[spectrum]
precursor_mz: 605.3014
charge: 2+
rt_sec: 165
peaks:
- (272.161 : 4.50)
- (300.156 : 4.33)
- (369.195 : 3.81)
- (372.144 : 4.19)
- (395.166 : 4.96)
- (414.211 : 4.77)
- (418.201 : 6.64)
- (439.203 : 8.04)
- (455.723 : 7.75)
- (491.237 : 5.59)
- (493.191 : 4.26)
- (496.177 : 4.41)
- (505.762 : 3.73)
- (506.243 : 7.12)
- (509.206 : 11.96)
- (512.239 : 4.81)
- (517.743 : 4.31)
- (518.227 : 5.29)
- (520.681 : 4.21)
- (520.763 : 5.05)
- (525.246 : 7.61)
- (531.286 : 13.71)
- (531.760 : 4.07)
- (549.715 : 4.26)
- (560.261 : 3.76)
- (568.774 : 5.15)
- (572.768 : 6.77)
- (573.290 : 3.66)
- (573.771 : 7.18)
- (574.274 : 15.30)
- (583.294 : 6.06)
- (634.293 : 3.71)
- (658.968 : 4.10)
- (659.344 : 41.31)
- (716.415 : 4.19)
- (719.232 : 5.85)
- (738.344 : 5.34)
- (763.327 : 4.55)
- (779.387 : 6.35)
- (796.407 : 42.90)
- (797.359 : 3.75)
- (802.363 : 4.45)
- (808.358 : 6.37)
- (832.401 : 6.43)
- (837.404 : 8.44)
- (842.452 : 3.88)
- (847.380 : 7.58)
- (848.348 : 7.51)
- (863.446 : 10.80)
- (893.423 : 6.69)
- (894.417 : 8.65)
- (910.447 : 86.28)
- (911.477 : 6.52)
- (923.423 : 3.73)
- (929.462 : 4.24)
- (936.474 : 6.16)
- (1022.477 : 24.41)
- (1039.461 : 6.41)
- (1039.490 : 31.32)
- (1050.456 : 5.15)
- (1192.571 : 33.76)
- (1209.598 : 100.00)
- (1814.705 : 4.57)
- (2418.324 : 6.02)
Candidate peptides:
- (cam)-LENHQENLR: fair, 65%
- none of these: speculative, 35%
Fragment annotation:
1209.598  parent
910.447  y7
796.407  y6
659.344  y5
1039.490  y8
1022.477  y8-NH3
531.286  y4
509.206  ENHQ internal
455.723  y7++
893.423  y7-NH3
808.358  b6
779.387  y6-NH3
395.166  HQE internal
272.161  a2
300.156  b2

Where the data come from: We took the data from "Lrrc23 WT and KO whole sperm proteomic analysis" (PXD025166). The material is from Mus musculus. Digestion protease: trypsin. Mass spectrometer used: timsTOF Pro.